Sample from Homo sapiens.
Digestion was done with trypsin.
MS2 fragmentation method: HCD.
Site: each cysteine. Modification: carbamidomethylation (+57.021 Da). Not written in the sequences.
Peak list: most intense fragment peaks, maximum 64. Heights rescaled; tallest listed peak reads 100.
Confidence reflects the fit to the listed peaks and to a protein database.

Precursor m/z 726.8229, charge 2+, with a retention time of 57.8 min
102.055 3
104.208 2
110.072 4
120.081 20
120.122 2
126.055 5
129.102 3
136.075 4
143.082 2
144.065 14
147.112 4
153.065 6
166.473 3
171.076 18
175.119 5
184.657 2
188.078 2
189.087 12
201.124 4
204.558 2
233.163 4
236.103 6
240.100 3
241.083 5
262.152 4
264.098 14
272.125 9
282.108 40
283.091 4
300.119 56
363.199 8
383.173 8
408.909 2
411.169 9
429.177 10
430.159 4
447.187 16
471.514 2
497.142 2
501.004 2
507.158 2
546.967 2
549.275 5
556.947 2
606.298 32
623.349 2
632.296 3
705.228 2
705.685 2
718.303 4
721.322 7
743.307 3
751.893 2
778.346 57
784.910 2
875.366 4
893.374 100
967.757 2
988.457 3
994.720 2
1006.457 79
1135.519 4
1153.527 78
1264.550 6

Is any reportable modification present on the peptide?
Yes, it bears acetylation on the N-terminus.

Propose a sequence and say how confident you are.
[Acetyl]-EQFLDGDGWTSR 99%

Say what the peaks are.
102.055 E immonium
120.081 F immonium
144.065 a1+
171.076 internal TS-H2O
175.119 y1+
189.087 internal TS
262.152 y2+
272.125 a2+
282.108 b2-H2O+
283.091 b2-NH3+
300.119 b2+
363.199 y3+
429.177 b3-H2O+
430.159 b3-NH3+
447.187 b3+
549.275 y4+
606.298 y5+
632.296 y11-H2O++
718.303 prec-NH3++
721.322 y6+
778.346 y7+
875.366 y8-H2O+
893.374 y8+
1006.457 y9+
1135.519 y10-H2O+
1153.527 y10+
1264.550 y11-NH3+

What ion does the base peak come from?
The peak at m/z 893.374 is y8+: the last 8 residues (DGDGWTSR), charge 1+.

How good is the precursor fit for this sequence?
-0.3 ppm, based on a calculated m/z of 726.8231.